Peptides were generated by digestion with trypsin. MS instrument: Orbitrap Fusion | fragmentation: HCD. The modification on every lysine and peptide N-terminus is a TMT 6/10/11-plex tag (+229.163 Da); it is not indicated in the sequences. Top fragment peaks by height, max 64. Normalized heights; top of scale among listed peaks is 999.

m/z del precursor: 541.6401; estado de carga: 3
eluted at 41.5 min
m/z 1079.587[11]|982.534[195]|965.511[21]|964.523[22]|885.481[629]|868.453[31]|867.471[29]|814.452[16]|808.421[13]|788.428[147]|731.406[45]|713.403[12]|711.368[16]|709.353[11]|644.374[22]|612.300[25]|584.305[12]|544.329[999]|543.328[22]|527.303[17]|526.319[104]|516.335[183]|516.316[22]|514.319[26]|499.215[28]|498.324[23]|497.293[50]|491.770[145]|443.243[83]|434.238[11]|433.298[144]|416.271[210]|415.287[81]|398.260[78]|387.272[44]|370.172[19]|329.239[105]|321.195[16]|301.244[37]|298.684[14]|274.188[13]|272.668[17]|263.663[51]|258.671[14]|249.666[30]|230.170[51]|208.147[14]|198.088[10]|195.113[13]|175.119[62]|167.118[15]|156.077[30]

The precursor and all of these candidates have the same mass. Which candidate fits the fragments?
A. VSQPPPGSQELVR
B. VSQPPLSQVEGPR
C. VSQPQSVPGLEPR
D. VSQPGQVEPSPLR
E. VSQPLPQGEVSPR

Option A: VSQPPPGSQELVR.

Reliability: almost certain
Ions assigned:
175.119 y1
274.188 y2
387.272 y3
516.316 y4
644.374 y5
731.406 y6
788.428 y7
885.481 y8
443.243 y8²⁺
982.534 y9
491.770 y9²⁺
1079.587 y10
329.239 b1
416.271 b2
544.329 b3
867.471 y8-H2O
868.453 y8-NH3
434.238 y8-H2O²⁺
964.523 y9-H2O
965.511 y9-NH3
398.260 b2-H2O
526.319 b3-H2O
527.303 b3-NH3
301.244 a1
516.335 a3
167.118 int(PP-CO)
195.113 int(PP)
370.172 int(PGSQ)
499.215 int(PGSQE)
612.300 int(PGSQEL)
230.170 tag ion